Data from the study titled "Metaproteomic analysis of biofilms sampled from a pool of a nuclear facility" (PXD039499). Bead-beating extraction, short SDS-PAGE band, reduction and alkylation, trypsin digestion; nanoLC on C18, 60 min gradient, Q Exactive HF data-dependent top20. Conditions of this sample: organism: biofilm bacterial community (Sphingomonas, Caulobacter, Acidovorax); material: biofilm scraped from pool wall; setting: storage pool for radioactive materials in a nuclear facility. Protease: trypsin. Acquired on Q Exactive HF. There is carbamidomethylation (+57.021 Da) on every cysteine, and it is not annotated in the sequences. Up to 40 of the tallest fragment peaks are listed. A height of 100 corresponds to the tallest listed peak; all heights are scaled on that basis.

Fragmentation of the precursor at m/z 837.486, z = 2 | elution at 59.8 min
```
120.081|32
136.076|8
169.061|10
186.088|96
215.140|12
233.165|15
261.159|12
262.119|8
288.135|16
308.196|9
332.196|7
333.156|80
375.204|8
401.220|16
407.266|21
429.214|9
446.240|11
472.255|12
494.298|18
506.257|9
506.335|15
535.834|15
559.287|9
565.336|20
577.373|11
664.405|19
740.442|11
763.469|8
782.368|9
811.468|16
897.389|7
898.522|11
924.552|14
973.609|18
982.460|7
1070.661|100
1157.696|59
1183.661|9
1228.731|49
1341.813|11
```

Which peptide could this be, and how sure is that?
ANFLASPPLVVAYALK
Match probability: 99%

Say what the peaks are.
494.30 y(4)
565.34 y(5)
664.41 y(6)
763.47 y(7)
973.61 y(9)
1070.66 y(10)
535.83 y(10)++
1157.70 y(11)
1228.73 y(12)
1341.81 y(13)
186.09 b(2)
333.16 b(3)
446.24 b(4)
169.06 b(2)-NH3
429.21 b(4)-NH3
233.17 int FL-CO
261.16 int FL
262.12 int NF
308.20 int PPL
332.20 int FLA
375.20 int NFL
407.27 int PPLV
506.34 int PPLVV
577.37 int PPLVVA
120.08 F immonium
136.08 Y immonium

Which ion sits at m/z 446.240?
Peak m/z 446.240 -> b(4): the first 4 residues (ANFL), charge 1+.

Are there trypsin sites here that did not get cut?
Count: 0.

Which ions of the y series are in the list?
y4, y5, y6, y7, y9, y10, y11, y12 and y13.

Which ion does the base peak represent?
The peak at m/z 1070.661 is assigned to y(10), which represents the last 10 residues (PPLVVAYALK), charge 1+.